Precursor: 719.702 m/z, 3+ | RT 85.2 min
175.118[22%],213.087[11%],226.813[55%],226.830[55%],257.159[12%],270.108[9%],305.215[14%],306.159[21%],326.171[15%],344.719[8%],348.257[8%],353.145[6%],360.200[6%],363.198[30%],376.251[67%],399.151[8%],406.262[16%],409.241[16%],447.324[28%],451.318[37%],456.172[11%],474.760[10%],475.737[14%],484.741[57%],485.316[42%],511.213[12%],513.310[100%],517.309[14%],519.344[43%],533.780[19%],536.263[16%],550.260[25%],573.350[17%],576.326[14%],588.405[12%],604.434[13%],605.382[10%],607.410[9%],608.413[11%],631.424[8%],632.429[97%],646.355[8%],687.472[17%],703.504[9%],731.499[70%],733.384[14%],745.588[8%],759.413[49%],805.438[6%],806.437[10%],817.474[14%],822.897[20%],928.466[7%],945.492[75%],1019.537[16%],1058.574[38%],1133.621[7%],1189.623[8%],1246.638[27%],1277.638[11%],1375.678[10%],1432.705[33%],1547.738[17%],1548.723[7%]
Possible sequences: {"[+304.2071]-AHPN[+0.9840]GEGMLWGEWVLR": "99%"}
Chemical formula: C92[13C]7H146N24[15N]2O26S
Calculated mass: 2156.0798 Da
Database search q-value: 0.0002
From protein: Protein-tyrosine phosphatase 2 (Bd1204, Q6MNP0)
Position in protein: 278-293
Peaks accounted for: 175.118 -> y1, 213.087 -> internal-PN[+0.9840], 257.159 -> b2^2, 270.108 -> internal-PN[+0.9840]G, 305.215 -> tag ion, 348.257 -> a1, 363.198 -> b4^2, 376.251 -> b1, 399.151 -> internal-PN[+0.9840]GE, 456.172 -> internal-PN[+0.9840]GEG, 475.737 -> b7-H2O^2, 484.741 -> b7^2, 485.316 -> a2, 513.310 -> b2, 550.260 -> b8^2, 573.350 -> y4, 759.413 -> y6, 822.897 -> y14^2, 928.466 -> y7-NH3, 945.492 -> y7, 1058.574 -> y8, 1189.623 -> y9, 1246.638 -> y10, 1375.678 -> y11, 1432.705 -> y12, 1547.738 -> y13

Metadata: The digesting enzyme was trypsin. The mass spectrometer used for acquisition was Orbitrap Fusion Lumos.